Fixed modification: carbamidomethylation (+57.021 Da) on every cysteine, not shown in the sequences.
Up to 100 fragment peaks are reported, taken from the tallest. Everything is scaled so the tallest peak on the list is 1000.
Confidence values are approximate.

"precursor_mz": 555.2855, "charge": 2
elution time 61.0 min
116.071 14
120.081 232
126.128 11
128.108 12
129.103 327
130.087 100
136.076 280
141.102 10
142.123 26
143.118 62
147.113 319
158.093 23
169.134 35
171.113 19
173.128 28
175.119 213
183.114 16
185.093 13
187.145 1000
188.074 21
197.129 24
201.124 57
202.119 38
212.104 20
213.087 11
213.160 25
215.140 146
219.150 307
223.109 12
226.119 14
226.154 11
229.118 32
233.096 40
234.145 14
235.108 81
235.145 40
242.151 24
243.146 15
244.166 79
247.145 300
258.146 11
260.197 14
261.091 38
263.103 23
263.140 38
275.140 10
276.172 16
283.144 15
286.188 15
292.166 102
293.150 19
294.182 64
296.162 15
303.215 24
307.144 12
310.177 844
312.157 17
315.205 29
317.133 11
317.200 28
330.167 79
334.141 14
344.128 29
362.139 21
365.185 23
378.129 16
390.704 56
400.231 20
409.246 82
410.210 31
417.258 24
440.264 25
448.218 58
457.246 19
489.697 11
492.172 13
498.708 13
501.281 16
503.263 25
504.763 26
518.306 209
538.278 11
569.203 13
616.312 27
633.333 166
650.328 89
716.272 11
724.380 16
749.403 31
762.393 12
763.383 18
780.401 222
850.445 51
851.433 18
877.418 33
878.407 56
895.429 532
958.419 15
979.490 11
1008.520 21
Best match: TLDFDTNKR (0.99)
Elemental formula: C47H76N14O17
Precursor mass error: +4.6 ppm
Explained intensity: 46%
Backbone bonds with an ion: 8 of 8
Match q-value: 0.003
Protein: Small ribosomal subunit protein eS17 (RpS17, Q5UAM5)
Location: 25-33
Observed mass: 1108.556 Da
Specificity: one end was not made by the enzyme
Residues whose order the peaks leave open: none
Labelled peaks: F immonium = 120.081, y1-NH3 = 158.093, y1 = 175.119, a2 = 187.145, b2-H2O = 197.129, int. LD-CO = 201.124, b2 = 215.140, int. LD = 229.118, int. DF-CO = 235.108, int. NK = 243.146, int. DF = 263.103, y2-NH3 = 286.188, y2 = 303.215, b3-H2O = 312.157, b3 = 330.167, int. DFD = 378.129, y6(2+) = 390.704, y3-NH3 = 400.231, y3 = 417.258, y7(2+) = 448.218, y4-NH3 = 501.281, y8(2+) = 504.763, y4 = 518.306, y5-NH3 = 616.312, y5 = 633.333, y6-H2O = 762.393, y6-NH3 = 763.383, y6 = 780.401, y7-H2O = 877.418, y7-NH3 = 878.407, y7 = 895.429, y8 = 1008.520

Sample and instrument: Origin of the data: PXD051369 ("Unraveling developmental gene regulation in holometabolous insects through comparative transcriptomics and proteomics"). The sample under study is from Bombyx mori. Experimental condition: material: whole animal; time: pupa, day 3 post-pupation; stage: pupa. The proteins had been digested by trypsin. Data were collected with HCD fragmentation on Orbitrap Exploris 480.